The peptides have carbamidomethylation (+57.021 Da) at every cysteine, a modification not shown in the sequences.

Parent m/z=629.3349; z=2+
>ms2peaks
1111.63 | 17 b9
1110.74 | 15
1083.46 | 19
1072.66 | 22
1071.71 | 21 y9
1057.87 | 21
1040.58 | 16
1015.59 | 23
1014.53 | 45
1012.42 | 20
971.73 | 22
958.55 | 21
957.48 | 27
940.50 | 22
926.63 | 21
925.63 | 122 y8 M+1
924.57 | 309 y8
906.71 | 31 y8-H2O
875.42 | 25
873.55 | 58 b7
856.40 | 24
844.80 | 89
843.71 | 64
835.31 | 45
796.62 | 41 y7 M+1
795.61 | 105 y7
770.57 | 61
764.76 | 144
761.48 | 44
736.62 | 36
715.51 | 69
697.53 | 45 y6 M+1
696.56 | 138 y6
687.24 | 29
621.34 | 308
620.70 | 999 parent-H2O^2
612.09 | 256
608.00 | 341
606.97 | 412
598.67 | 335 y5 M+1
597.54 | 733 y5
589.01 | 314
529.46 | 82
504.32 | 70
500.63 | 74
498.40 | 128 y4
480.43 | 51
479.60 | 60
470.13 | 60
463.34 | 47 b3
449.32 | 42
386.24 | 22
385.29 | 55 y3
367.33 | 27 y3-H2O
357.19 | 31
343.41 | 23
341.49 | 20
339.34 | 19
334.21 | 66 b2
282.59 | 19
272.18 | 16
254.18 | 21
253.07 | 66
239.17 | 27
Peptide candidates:
#1 WM[Oxidation]EVVVITHK - 0.99
Calculated mass: 1256.6587 Da
Mass error: -2.8 ppm
Explained intensity: 50%
Backbone bonds with an ion: 8 of 9
Source protein: Transformation/transcription domain-associated protein (TRRAP, Q9Y4A5)
Position in protein: 1474-1483
Protein's organism: Homo sapiens

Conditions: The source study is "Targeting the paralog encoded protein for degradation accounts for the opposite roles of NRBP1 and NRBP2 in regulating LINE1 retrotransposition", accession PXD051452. The sample was sourced from Homo sapiens. Conditions of this sample: strain: MCF-7; material: cells; extract: immunoprecipitate, in-gel trypsin digest. Enzyme used for proteolysis: trypsin. Expect fragment mass errors of up to 0.5 m/z.